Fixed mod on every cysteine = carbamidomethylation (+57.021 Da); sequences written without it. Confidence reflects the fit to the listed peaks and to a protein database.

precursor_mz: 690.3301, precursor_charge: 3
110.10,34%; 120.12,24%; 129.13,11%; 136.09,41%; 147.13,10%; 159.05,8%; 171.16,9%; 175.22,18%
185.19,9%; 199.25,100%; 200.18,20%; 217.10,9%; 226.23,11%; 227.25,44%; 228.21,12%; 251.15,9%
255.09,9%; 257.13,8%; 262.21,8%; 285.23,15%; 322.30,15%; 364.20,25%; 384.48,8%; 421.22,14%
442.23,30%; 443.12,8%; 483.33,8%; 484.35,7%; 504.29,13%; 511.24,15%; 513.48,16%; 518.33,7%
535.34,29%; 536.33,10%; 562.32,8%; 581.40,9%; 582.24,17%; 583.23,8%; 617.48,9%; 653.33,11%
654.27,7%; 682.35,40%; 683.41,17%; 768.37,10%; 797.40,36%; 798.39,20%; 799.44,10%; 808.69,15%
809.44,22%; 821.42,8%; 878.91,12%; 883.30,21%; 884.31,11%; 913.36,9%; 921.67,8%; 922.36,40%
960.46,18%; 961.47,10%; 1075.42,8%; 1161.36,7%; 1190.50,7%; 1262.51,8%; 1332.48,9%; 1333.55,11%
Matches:
1) ILPEHFAADDYDFNVFR 99%
Explained intensity: 54% | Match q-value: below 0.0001 | Protein: Uncharacterized protein (SPN3US_0065, G5DEF8) | Observed mass: 2067.968 Da | Residues whose order the peaks leave open: P3-F6
Assigned peaks: 110.10 Imm-H, 120.12 Imm-F, 136.09 Imm-Y, 175.22 y(1), 199.25 a(2), 227.25 b(2), 322.30 y(2), 421.22 y(3), 518.33 y(4)-NH3, 535.34 y(4), 536.33 y(4) isotope, 562.32 a(5), 682.35 y(5), 683.41 y(5) isotope, 797.40 y(6), 798.39 y(6) isotope, 808.69 b(7) or y(13)++, 922.36 y(15)++, 960.46 y(7), 961.47 y(7) isotope, 1075.42 y(8), 1190.50 y(9), 1332.48 y(11)

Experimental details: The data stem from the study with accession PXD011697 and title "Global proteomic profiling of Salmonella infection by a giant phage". Sample organism: Salmonella phage SPN3US. Conditions of this sample: material: cells; medium: M9CA medium with glucose. Proteolysis was carried out with trypsin. Acquisition was done on Orbitrap Fusion Lumos. Fragments were measured at unit resolution, so match them within 0.5 m/z.